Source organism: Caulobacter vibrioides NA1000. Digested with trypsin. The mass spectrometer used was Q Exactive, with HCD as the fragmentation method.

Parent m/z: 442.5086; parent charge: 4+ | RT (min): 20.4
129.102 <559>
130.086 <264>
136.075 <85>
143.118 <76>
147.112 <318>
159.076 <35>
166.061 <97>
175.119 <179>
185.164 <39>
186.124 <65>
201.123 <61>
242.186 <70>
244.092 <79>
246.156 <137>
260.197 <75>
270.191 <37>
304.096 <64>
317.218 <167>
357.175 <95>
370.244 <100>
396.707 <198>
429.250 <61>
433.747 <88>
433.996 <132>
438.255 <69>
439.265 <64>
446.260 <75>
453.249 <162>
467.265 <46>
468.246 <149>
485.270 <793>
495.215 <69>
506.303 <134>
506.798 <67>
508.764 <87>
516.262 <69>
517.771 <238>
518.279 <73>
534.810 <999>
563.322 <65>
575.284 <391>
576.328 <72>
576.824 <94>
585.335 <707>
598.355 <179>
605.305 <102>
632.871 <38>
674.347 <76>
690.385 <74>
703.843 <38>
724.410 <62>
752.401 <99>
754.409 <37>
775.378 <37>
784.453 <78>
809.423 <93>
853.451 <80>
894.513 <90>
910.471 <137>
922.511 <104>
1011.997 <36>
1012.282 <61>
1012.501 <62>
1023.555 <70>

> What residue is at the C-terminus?
K, that is, lysine.

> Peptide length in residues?
It contains 16 residues.

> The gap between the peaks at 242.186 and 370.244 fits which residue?
The match is glutamine (Q): gap 128.058, residue mass 128.059.

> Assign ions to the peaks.
129.102 = y1-H2O; 130.086 = y1-NH3; 147.112 = y1; 159.076 = int. TG; 242.186 = b2; 244.092 = int. QD; 260.197 = y2; 317.218 = y3; 357.175 = int. LQD; 370.244 = b3; 438.255 = precursor-NH3(4+); 446.260 = y4; 467.265 = b4-H2O; 468.246 = b4-NH3; 485.270 = b4; 506.303 = y9(2+); 534.810 = y10(2+); 576.328 = y11-H2O(2+); 576.824 = y11-NH3(2+); 585.335 = y11(2+); 598.355 = b5; 632.871 = y12-H2O(2+); 690.385 = y13-H2O(2+); 754.409 = b14(2+); 784.453 = y7

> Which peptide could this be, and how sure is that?
KLQDLTGARPQLEGLK
Conf.: 99%

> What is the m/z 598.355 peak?
Peak m/z 598.355 -> b5: the first 5 residues (KLQDL), charge 1+.